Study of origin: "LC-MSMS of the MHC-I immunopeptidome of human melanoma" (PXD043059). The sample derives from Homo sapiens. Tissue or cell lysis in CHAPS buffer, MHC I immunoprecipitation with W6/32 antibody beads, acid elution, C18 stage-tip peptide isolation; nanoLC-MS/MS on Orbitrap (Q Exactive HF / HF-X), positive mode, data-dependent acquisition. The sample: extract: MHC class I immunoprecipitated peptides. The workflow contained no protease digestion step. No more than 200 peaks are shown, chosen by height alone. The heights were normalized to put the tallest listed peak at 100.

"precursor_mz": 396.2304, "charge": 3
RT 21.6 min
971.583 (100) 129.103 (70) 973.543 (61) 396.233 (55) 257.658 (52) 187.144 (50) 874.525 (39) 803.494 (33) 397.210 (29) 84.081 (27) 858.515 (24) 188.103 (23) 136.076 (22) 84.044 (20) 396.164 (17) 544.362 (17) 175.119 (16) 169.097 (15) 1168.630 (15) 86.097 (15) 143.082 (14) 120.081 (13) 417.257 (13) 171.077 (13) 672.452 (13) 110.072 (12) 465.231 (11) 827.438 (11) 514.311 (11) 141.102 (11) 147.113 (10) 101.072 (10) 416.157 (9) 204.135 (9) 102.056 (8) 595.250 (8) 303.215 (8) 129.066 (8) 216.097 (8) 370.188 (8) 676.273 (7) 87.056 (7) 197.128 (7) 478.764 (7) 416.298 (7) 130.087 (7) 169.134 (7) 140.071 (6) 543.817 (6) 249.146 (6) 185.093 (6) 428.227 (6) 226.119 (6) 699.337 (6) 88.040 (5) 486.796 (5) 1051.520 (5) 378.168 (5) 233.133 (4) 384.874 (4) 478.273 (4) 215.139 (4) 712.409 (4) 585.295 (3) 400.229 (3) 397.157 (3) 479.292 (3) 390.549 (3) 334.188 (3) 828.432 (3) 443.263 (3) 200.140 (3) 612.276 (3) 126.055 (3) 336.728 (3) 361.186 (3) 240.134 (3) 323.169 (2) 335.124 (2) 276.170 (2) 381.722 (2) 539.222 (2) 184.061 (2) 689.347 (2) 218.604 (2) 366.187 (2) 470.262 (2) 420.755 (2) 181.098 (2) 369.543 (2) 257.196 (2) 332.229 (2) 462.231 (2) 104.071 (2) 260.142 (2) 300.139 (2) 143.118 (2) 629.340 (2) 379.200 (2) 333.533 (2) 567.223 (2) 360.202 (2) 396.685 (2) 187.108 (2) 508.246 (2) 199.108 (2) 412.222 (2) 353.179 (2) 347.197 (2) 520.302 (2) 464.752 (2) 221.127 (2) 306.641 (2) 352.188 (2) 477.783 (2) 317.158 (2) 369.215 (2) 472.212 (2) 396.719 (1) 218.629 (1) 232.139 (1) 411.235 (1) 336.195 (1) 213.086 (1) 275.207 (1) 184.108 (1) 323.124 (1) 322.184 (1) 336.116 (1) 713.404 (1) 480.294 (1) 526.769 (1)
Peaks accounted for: Q-NH3 immonium at 84.044; K-NH3 immonium at 84.081; L/I immonium at 86.097; a1 at 87.056; Q immonium at 101.072; y1 at 175.119; a2 at 188.103; y3-NH3++ at 200.140; b2 at 216.097; internal PAM at 300.139; y2 at 303.215; y5++ at 336.728; prec-NH3+++ at 390.549; prec+++ at 396.233; y3 at 416.298; y8-NH3++ at 477.783; y4 at 544.362; y5 at 672.452; y6 at 803.494; y7 at 874.525; y8 at 971.583
ID: NTPAMKQIKR (confidence 0.99)
Modifications: none
Chemical formula: C50H91N17O14S
Theoretical neutral mass: 1185.6652 Da
Intensity explained: 35%
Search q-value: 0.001
Protein: Serine/threonine-protein kinase haspin (HASPIN, Q8TF76)
Taxon: Homo sapiens
Neutral mass: 1185.669 Da
Order not fixed by the main ion series: N1-T2
Another precursor seems to contribute: M[Oxidation]LHYDPNKR (3+), giving y3 at 417.257; y4 at 514.311; y5 at 629.340; b5 at 676.273